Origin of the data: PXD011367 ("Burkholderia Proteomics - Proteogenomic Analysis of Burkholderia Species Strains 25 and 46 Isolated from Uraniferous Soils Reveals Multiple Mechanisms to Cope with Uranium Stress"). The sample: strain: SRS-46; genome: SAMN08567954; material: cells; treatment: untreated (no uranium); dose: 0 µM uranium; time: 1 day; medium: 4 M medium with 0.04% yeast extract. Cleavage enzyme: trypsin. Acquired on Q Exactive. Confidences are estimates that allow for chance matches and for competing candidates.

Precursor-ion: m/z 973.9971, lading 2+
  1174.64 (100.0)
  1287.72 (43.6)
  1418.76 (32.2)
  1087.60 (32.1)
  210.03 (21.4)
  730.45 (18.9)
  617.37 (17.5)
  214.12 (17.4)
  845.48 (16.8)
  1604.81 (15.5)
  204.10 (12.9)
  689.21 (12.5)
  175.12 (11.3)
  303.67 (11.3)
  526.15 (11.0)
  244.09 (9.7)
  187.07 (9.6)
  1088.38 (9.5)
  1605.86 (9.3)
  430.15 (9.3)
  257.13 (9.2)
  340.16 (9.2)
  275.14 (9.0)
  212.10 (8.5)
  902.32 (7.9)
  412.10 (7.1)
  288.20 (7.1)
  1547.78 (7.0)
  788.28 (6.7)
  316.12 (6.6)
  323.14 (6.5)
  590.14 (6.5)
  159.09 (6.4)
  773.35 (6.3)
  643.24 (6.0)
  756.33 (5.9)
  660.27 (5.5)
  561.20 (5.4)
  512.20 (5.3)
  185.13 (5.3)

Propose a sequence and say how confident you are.
VNEGEMLSLEDISEILR, 99%

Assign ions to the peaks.
* 1174.64 = y10
* 1287.72 = y11
* 1418.76 = y12
* 1087.60 = y9
* 730.45 = y6
* 617.37 = y5
* 214.12 = b2
* 845.48 = y7
* 1604.81 = y14
* 175.12 = y1
* 244.09 = int NE
* 187.07 = int EG
* 430.15 = int NEGE
* 288.20 = y2
* 1547.78 = y13
* 316.12 = int EGE
* 773.35 = b7
* 643.24 = b6-17
* 756.33 = b7-17
* 660.27 = b6
* 512.20 = b5-17

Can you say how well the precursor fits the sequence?
Error +6.7 ppm vs. calculated m/z 973.9906.

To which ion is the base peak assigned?
At m/z 1174.64 the ion is y10, which denotes the last 10 residues (SLEDISEILR), charge 1+.

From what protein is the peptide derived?
Septum site-determining protein MinD (minD, A0A106K0F6, Burkholderia ubonensis), residues 188 to 204; number of other genes with the same peptide: 1.